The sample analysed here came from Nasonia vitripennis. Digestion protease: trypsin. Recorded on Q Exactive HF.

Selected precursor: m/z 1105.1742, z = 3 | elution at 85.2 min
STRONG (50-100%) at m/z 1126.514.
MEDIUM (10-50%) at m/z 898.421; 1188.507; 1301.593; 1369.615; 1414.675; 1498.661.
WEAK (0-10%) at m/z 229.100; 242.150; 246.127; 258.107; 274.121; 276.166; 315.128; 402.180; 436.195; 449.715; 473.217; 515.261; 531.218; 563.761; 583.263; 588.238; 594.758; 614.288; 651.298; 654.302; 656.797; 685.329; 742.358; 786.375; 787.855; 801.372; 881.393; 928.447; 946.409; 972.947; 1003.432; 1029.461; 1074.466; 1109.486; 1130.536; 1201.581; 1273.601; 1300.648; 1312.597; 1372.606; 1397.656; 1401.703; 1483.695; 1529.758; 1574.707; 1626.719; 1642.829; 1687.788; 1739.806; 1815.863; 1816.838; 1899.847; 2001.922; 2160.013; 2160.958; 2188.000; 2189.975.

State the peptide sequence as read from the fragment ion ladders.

A precursor at m/z 1105.1742 with charge 3+ means a neutral mass of 3312.501 Da.

Starting from water plus a proton (19.018), the y series reads from the C-terminus:
y2 276.166: +257.148 = a gap (could be E + K, or R + T, in either order)
y3 436.195: +160.029 = C(+57.02)
y4 583.263: +147.068 = F
y5 654.302: +71.039 = A
y6 801.372: +147.070 = F
y7 898.421: +97.049 = P
y8 1029.461: +131.040 = M
y9 1126.514: +97.053 = P
y10 1312.597: +186.083 = W
y11 1369.615: +57.018 = G
y12 1498.661: +129.046 = E
y13 1626.719: +128.058 = Q
y14 1739.806: +113.087 = L/I
y15 1899.847: +160.041 = C(+57.02)
Remainder from the last y ion to MH+: 1413.66 = an unread stretch

b ions read from the N-terminal end; the starting point is a proton (1.007):
b? 614.288: +613.281 = an unread stretch
b? 685.329: +71.041 = A
b? 786.375: +101.046 = T
b? 946.409: +160.034 = C(+57.02)
b? 1003.432: +57.023 = G
b? 1074.466: +71.034 = A
b? 1188.507: +114.041 = N
b? 1301.593: +113.086 = L/I
b? 1414.675: +113.082 = L/I
b? 1574.707: +160.032 = C(+57.02)
b? 1687.788: +113.081 = L/I
b? 1815.863: +128.075 = Q
b? 2001.922: +186.059 = a gap (could be A + D, or E + G, in either order)
b? 2188.000: +186.078 = W

So far the sequence reads {613.281}ATC(cam)GANLLC(cam)LQEGWPMPFAFC(cam){257.148}, with masses in place of the unread parts. Any L could be I.

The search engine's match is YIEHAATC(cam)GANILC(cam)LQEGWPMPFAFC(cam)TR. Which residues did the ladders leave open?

- YIEHA: calculated 613.286, observed 613.281
- TR: calculated 257.149, observed 257.148
Total: 3312.498 Da calculated, 3312.501 Da from the precursor.

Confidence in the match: 99%
What each peak is: 1126.514 (y9) | 898.421 (y7) | 1369.615 (y11) | 1414.675 (b13) | 1301.593 (b12) | 1498.661 (y12) | 1188.507 (b11) | 1312.597 (y10) | 583.263 (y4) | 654.302 (y5) | 449.715 (y7^2) | 1074.466 (b10) | 651.298 (b12^2) | 436.195 (y3) | 1574.707 (b14) | 1626.719 (y13) | 1029.461 (y8) | 274.121 (internal LC(cam)) | 1687.788 (b15) | 685.329 (b6) | 402.180 (internal C(cam)LQ) | 594.758 (b11^2) | 2188.000 (b19) | 315.128 (internal QEG) | 1899.847 (y15) | 229.100 (internal PM) | 614.288 (b5) | 258.107 (internal QE) | 2001.922 (b18) | 786.375 (b7) | 801.372 (y6) | 563.761 (y9^2) | 946.409 (b8) | 1815.863 (b16) | 1739.806 (y14) | 246.127 (internal LC(cam)-28) | 242.150 (internal LQ) | 1003.432 (b9) | 531.218 (internal C(cam)LQE) | 515.261 (internal LC(cam)LQ) | 787.855 (b14^2) | 1273.601 (a12) | 1109.486 (y9-17) | 656.797 (y10^2) | 881.393 (y7-17) | 972.947 (b17^2) | 1397.656 (b13-17) | 276.166 (y2)